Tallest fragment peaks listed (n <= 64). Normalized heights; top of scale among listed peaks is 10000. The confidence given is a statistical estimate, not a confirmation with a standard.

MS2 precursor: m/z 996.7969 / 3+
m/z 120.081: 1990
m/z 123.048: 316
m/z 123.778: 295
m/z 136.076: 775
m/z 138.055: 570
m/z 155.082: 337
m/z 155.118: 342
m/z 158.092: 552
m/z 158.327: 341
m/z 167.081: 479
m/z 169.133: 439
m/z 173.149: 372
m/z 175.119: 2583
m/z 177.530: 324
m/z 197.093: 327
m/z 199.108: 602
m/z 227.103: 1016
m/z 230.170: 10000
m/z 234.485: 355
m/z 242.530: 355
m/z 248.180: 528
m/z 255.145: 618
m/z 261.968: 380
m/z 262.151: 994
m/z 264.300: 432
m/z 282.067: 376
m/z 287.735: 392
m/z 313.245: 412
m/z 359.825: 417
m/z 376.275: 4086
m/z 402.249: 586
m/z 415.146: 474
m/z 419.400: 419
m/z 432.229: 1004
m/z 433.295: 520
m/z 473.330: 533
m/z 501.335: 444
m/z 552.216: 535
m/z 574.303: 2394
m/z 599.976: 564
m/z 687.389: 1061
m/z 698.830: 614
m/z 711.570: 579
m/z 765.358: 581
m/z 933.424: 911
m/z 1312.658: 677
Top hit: (+229.16)-SDAALFTLEEGSS(+79.97)PVQNPSTAAEDSR
Match confidence: outside chance, 30%
Next best: (+229.16)-SDAALFT(+79.97)LEEGSSPVQNPSTAAEDSR (outside chance, 20%); (+229.16)-SDAALFTLEEGS(+79.97)SPVQNPSTAAEDSR (outside chance, 5%); something else (uncertain, 45%)
Ion assignments for the leading candidate: y1 +R (175.119), y2 +S (262.151), y9 (933.424), b2 +(+229.16)-SD (432.229), b4 +AA (574.303), b5 +L (687.389), y1-NH3 (158.092), imm(F) (120.081), cleaved tag (230.170)

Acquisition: Species: Arabidopsis thaliana. The study asks how the thylakoid kinase STN7 affects leaf senescence in Arabidopsis. Thylakoid membrane proteomes and phosphoproteomes from wild type and stn7 mutant leaves across senescence were compared using 6-plex TMT labelling, with all conditions mixed in each run. The sample: material: leaf thylakoid membrane; extract: phosphopeptides (Fe3+-NTA IMAC enrichment); fraction: 03. Digestion: trypsin. Instrument | Q Exactive.